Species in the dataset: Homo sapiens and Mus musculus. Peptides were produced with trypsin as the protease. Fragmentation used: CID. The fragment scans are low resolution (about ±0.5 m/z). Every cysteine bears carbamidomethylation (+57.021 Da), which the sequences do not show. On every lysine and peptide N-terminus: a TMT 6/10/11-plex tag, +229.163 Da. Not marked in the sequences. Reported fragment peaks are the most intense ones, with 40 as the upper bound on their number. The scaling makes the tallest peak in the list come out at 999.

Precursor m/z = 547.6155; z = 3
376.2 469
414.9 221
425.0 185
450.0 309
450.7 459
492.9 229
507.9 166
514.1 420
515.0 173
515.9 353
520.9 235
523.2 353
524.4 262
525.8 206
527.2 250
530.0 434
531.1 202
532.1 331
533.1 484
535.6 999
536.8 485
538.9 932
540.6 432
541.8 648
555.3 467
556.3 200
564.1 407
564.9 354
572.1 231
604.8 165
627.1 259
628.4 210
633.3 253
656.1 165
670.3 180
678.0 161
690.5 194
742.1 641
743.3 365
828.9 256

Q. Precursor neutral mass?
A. Multiplying (m/z − 1.00728) by 3 gives a neutral mass of 1639.825 Da.

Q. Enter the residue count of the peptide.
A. 13 residues.

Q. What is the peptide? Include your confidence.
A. {"IVITGDADIDHDQ": 0.99}

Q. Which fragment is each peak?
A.
  414.9 b6(2+)
  450.7 b7(2+)
  507.9 b8(2+)
  514.1 y4
  515.0 y4+i
  527.2 a3
  541.8 prec-H2O(3+)
  555.3 b3
  556.3 b3+i
  564.1 b9(2+)
  627.1 y5
  628.4 a4
  690.5 b11(2+)
  742.1 y6
  743.3 y6+i

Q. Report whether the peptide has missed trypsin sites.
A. No missed cleavages.

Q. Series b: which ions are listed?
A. b3, b6, b7, b8, b9 and b11.

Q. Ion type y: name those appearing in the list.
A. y4, y5 and y6.

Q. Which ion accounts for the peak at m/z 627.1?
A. Peak m/z 627.1 -> y5: the last 5 residues (IDHDQ), charge 1+.